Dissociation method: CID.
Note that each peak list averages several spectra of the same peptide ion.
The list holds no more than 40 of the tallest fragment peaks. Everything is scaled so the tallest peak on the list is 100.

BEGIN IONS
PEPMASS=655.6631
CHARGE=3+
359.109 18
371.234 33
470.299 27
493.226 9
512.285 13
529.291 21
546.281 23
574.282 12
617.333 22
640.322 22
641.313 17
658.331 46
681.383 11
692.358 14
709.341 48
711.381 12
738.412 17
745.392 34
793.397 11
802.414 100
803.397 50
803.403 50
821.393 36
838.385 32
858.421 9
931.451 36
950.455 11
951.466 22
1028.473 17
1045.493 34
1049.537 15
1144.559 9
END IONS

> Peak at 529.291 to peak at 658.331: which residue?
The residue matching the gap of 129.040 is glutamate (E), residue mass 129.043.

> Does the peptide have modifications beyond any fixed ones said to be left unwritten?
Yes. Modification list: oxidation on M14.

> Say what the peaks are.
y_3 +PVR 371.234; y_4 +V 470.299; y_5 +M(+15.99) 617.333; y_7 +GA 745.392; y_8 +G 802.414; y_9 +E 931.451; y_10 +N 1045.493; y_11 +V 1144.559; b_5 529.291; b_6 +E 658.331; b_7 +Y 821.393; y_8-CH4SO 738.412; y_10-NH3 1028.473; b_6-H2O 640.322; a_7 793.397; internal TVEY 493.226

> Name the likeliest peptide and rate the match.
TQVTVEYVNEGGAM(+15.99)VPVR
Conf.: secure

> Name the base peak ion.
The ion y_8 gives the peak at m/z 802.414; it corresponds to the last 8 residues (GGAMVPVR), charge 1+.

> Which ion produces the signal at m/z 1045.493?
It is y_10 at m/z 1045.493: the last 10 residues (NEGGAMVPVR), charge 1+.

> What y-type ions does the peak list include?
y3, y4, y5, y7, y8, y9, y10 and y11.